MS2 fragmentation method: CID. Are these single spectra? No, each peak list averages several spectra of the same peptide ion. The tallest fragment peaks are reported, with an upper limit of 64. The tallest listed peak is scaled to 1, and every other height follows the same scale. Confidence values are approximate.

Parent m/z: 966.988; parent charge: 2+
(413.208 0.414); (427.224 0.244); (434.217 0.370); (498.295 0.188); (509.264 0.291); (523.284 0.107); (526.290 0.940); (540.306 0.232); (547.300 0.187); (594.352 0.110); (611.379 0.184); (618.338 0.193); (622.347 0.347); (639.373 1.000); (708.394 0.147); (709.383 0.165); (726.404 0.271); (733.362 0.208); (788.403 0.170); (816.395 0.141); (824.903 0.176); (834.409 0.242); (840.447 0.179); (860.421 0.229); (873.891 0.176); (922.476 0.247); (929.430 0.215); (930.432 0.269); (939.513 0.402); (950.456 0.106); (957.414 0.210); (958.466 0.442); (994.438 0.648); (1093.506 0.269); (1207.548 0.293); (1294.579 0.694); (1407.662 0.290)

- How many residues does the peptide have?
  Peptide length = 18 residues.

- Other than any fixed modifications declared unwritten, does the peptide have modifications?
  Yes. Modification list: carbamidomethylation on C10.

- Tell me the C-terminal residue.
  Lysine [K].

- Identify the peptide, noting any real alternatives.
  VNAQLISNVC(cam)TDALSAEK - secure, 99%

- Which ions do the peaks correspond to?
  m/z 434.217: y4
m/z 547.300: y5
m/z 618.338: y6
m/z 733.362: y7
m/z 834.409: y8
m/z 994.438: y9
m/z 1093.506: y10
m/z 1207.548: y11
m/z 1294.579: y12
m/z 1407.662: y13
m/z 824.903: y15^2
m/z 860.421: y16^2
m/z 413.208: b4
m/z 526.290: b5
m/z 639.373: b6
m/z 726.404: b7
m/z 840.447: b8
m/z 939.513: b9
m/z 816.395: y8-H2O
m/z 509.264: b5-NH3
m/z 622.347: b6-NH3
m/z 708.394: b7-H2O
m/z 709.383: b7-NH3
m/z 498.295: a5
m/z 611.379: a6
m/z 958.466: precursor-NH3^2
m/z 427.224: internal NAQL

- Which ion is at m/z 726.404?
  The ion b7 gives the peak at m/z 726.404; it corresponds to the first 7 residues (VNAQLIS), charge 1+.